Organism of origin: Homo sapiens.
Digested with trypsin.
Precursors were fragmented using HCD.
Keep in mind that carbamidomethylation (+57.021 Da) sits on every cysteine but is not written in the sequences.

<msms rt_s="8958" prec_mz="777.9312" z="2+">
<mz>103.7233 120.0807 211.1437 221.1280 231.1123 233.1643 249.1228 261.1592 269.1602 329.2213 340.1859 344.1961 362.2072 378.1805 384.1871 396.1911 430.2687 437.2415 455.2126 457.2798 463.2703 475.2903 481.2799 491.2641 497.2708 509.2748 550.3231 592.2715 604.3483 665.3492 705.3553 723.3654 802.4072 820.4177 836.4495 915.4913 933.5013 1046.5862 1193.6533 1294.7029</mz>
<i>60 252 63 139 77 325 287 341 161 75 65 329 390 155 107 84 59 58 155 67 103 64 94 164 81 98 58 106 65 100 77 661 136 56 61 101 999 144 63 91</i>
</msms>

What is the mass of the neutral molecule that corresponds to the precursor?
In daltons, 1553.848, from (m/z − 1.00728) × 2.

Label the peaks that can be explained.
933.5013 y8, 723.3654 y6, 362.2072 b3, 261.1592 b2, 344.1961 b3-H2O, 233.1643 a2, 249.1228 int. FT, 120.0807 imm(F), 491.2641 b4-H2O, 269.1602 y2, 455.2126 int. PEID, 378.1805 int. FTF-H2O, 1046.5862 y9, 221.1280 int. FT-CO, 384.1871 y3, 592.2715 int. PEIDH, 915.4913 y8-H2O, 665.3492 int. PLPEID, 509.2748 b4, 481.2799 a4, 1294.7029 y11, 396.1911 int. FTF, 497.2708 y4, 705.3553 y6-H2O, 231.1123 int. FT-H2O, 340.1859 int. LPE, 604.3483 b5-H2O, 1193.6533 y10, 211.1437 int. LP, 836.4495 y7, 437.2415 int. PLPE, 550.3231 int. PLPEI

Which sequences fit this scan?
{"LFTFLPLPEIDHI": "99%"}

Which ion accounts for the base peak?
m/z 933.5013 = y8; the last 8 residues (PLPEIDHI), charge 1+.